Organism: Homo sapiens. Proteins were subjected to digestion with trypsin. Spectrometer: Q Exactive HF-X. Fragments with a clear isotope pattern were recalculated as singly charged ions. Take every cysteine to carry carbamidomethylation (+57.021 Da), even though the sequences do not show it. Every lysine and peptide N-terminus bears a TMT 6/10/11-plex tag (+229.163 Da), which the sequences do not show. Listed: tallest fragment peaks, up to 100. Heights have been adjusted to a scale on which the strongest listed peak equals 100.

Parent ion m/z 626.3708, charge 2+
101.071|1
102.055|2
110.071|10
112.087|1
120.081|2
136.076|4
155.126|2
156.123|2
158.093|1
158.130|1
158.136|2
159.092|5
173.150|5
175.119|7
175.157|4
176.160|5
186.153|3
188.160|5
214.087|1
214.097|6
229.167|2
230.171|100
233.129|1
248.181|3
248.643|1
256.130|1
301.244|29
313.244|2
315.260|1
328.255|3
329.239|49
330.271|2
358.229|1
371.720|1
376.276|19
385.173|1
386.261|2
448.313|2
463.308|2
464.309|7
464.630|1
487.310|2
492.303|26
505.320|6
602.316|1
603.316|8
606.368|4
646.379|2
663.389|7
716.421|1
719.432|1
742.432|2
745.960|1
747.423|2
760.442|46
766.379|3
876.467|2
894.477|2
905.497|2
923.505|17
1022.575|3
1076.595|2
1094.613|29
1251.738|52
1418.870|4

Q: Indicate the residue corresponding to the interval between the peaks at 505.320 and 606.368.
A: Between the peaks lies a gap of 101.048, matching threonine (T), for which the residue mass is 101.048.

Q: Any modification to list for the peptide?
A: None.

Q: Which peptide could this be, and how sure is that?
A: VYPGTEK
Estimated confidence: high, 99%

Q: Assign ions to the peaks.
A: [(102.055, "immonium E"), (136.076, "immonium Y"), (230.171, "whole tag"), (256.130, "internal-PGT"), (301.244, "a1"), (329.239, "b1"), (371.720, "y5-H2O^2"), (376.276, "y1"), (385.173, "internal-PGTE"), (464.309, "a2"), (487.310, "y2-H2O"), (492.303, "b2"), (505.320, "y2"), (606.368, "y3"), (646.379, "b4"), (663.389, "y4"), (719.432, "a5"), (742.432, "y5-H2O"), (747.423, "b5"), (760.442, "y5"), (876.467, "b6"), (905.497, "y6-H2O"), (923.505, "y6"), (1251.738, "parent")]